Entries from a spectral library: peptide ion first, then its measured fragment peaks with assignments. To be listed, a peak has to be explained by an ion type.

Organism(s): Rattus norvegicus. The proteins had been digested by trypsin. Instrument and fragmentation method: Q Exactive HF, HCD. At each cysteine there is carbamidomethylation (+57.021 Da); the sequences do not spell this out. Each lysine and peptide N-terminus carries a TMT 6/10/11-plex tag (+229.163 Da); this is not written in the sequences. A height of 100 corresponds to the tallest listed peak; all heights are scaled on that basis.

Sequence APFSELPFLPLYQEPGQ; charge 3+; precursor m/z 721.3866
101.07 9 imm(Q)
102.06 9 imm(E)
120.08 19 imm(F)
136.08 16 imm(Y)
147.08 41 y1
186.09 10 y2-H2O
187.07 12 y2-NH3
204.10 32 y2
230.17 19 tag ion
284.13 6 y3-NH3
301.15 100 y3
301.21 13 b1
358.21 11 int(LPF)
374.21 10 int(PLY)
421.17 8 int(YQE)
502.27 18 int(PLYQ)
545.33 10 b3
631.31 29 int(PLYQE)
733.41 7 a5
743.39 5 b5-H2O
761.40 90 b5
846.50 8 a6
874.49 88 b6
931.45 9 y8
1118.61 26 b8
1231.70 22 b9
P(correct): 99%

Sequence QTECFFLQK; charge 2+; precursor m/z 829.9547
101.07 4 imm(Q)
102.06 3 imm(E)
120.08 10 imm(F)
230.17 100 tag ion
330.23 8 a1
358.23 24 b1
376.28 57 y1
459.28 7 b2
487.31 3 y2-NH3
504.34 17 y2
588.33 10 b3
617.42 12 y3
748.34 9 b4
764.48 7 y4
820.95 17 parent-H2O^2+
821.45 24 parent-NH3^2+
895.42 10 b5
911.56 4 y5
1042.49 10 b6
1071.58 9 y6
1155.57 8 b7
1200.65 4 y7
1283.62 8 b8
1301.67 13 y8
P(correct): 99%